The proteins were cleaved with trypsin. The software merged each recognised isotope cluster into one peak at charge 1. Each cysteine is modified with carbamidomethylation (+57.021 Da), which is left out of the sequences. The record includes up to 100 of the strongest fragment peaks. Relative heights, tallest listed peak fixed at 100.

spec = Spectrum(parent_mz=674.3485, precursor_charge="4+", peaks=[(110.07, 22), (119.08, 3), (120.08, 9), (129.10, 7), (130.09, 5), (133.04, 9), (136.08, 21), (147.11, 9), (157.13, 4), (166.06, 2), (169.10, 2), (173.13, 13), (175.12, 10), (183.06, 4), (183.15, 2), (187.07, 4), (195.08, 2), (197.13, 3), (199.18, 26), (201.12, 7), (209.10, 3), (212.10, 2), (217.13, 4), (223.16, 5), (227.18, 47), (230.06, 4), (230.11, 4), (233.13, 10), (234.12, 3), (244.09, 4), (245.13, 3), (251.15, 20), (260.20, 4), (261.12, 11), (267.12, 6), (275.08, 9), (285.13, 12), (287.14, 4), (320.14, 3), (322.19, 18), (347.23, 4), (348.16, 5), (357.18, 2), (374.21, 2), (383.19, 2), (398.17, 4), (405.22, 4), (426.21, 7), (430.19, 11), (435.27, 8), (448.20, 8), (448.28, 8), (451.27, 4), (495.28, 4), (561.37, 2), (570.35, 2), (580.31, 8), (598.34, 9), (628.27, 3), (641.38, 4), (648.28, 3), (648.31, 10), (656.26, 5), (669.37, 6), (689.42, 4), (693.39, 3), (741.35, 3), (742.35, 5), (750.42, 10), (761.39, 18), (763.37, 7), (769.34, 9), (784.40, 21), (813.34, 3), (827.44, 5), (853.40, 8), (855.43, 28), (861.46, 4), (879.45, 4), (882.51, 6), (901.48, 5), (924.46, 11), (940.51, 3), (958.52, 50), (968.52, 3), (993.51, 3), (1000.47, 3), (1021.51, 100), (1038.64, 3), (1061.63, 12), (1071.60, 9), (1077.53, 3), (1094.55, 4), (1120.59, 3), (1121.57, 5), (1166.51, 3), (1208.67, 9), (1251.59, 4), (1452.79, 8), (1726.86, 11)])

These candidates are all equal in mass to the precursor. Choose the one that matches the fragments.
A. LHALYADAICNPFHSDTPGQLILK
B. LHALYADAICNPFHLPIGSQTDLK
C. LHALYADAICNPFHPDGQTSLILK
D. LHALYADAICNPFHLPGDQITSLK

Answer D: LHALYADAICNPFHLPGDQITSLK. The counts of b and y ions that match are 14 for A, 16 for B, 14 for C and 19 for D.

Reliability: high, 99%
Ions assigned: 958.52 (y9); 855.43 (b8); 110.07 (immonium H); 784.40 (b7); 136.08 (immonium Y); 251.15 (b2); 322.19 (b3); 1726.86 (y15); 133.04 (immonium C(cam)); 120.08 (immonium F); 1208.67 (y11); 598.34 (b5); 1071.60 (y10); 147.11 (y1); 1452.79 (y13); 435.27 (b4); 448.28 (y4); 129.10 (y1-H2O); 669.37 (b6); 130.09 (y1-NH3); 223.16 (a2); 827.44 (a8); 405.22 (HLPG internal); 260.20 (y2); 861.46 (y8); 347.23 (y3); 689.42 (y6); 641.38 (a6); 398.17 (PGDQ internal); 968.52 (b9); 940.51 (y9-H2O); 357.18 (DQI internal); 383.19 (LPGD internal)